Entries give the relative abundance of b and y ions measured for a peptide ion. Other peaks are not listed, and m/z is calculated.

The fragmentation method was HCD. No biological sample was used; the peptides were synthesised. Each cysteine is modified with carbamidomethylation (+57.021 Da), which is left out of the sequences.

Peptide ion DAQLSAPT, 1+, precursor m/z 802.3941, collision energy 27
{187.071, 2} (b2)
{217.118, 22} (y2)
{288.155, 9} (y3)
{315.130, 41} (b3)
{375.187, 2} (y4)
{428.214, 43} (b4)
{488.271, 6} (y5)
{515.246, 28} (b5)
{586.283, 100} (b6)
{616.330, 2} (y6)

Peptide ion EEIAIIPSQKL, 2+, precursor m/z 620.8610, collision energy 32
{132.102, 13} (y1)
{259.092, 39} (b2)
{260.197, 9} (y2)
{286.674, 2} (y5++)
{372.177, 11} (b3)
{388.255, 4} (y3)
{443.214, 20} (b4)
{475.287, 4} (y4)
{555.314, 4} (b10++)
{556.298, 9} (b5)
{572.340, 100} (y5)
{685.424, 41} (y6)
{798.508, 16} (y7)
{869.545, 31} (y8)
{982.630, 13} (y9)

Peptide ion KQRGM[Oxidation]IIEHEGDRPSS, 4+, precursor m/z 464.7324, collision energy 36
{106.050, 18} (y1)
{193.082, 3} (y2)
{290.135, 16} (y3)
{309.163, 2} (b5++)
{365.705, 8} (b6++)
{370.534, 16} (b9+++)
{374.167, 2} (y7++)
{413.549, 8} (b10+++)
{422.247, 10} (b7++)
{432.556, 2} (b11+++)
{442.696, 46} (y8++)
{470.898, 2} (b12+++)
{486.768, 34} (b8++)
{507.218, 8} (y9++)
{522.932, 2} (b13+++)
{533.923, 10} (y14+++)
{555.283, 67} (b14+++)
{561.263, 10} (y5)
{563.760, 10} (y10++)
{576.609, 66} (y15+++)
{584.293, 5} (b15+++)
{618.284, 100} (y6)
{620.302, 8} (y11++)
{747.327, 54} (y7)
{884.386, 7} (y8)
{972.530, 2} (b8)
{1013.428, 3} (y9)